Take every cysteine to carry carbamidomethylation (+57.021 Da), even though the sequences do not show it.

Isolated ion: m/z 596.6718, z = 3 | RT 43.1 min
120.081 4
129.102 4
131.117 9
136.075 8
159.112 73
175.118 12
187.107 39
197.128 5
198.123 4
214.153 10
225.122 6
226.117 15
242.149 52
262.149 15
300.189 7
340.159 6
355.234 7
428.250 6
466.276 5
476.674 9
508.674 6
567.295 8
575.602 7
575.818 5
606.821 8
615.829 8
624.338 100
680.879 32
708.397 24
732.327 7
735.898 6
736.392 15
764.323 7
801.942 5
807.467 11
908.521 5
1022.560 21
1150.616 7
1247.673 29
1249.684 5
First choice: SVLQLPQNTVLEYKR (confident)
Modified residues: none | Elemental formula: C80H134N22O24 | Theoretical neutral mass: 1786.9941 Da | Backbone bonds with an ion: 11 of 14 | Protein's organism: Caenorhabditis elegans | Measured neutral mass: 1786.994 Da
Peak assignments: Y immonium (136.075) | a_2 (159.112) | y_1 (175.118) | b_2 (187.107) | int(PQ-CO) (198.123) | int(LQ-CO) (214.153) | int(PQ) (226.117) | int(LQ) (242.149) | b_3 (300.189) | int(PQN) (340.159) | int(LQL) (355.234) | b_4 (428.250) | y_3 (466.276) | y_9-NH3 2+ (567.295) | y_9 2+ (575.818) | y_10-NH3 2+ (615.829) | y_10 2+ (624.338) | y_11 2+ (680.879) | y_5 (708.397) | y_12-H2O 2+ (735.898) | y_12-NH3 2+ (736.392) | y_6 (807.467) | y_7 (908.521) | y_8 (1022.560) | y_9 (1150.616) | y_10 (1247.673)

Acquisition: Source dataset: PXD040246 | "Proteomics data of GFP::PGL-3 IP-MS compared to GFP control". Source organism: Caenorhabditis elegans. Cleaved with trypsin. Acquired on Orbitrap Exploris 480 with HCD.